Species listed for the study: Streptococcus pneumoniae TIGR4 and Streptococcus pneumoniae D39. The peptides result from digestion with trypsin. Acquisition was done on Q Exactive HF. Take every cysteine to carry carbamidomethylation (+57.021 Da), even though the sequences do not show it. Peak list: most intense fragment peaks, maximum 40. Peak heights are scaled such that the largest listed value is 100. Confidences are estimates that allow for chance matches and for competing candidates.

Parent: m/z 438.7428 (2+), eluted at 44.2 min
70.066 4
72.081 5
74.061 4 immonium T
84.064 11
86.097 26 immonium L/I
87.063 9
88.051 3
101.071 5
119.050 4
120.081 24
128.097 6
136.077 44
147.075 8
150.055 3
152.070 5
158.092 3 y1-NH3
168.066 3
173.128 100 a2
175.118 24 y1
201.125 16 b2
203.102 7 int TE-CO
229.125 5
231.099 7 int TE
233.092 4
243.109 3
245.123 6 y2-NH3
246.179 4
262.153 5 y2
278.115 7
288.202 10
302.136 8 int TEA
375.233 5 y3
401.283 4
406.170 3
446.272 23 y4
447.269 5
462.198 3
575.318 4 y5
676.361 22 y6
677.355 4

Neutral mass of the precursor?
875.471 Da [(m/z − 1.00728) × 2].

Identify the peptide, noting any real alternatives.
SITEAISR (confidence 0.99)

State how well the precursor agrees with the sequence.
The expected m/z is 438.7429, making the error -0.2 ppm.

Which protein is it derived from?
Peptidoglycan hydrolase PcsB (pcsB, A0A0H2ZQ76, Streptococcus pneumoniae), residues 129 to 136.

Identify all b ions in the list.
b2.

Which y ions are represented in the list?
y1, y2, y3, y4, y5 and y6.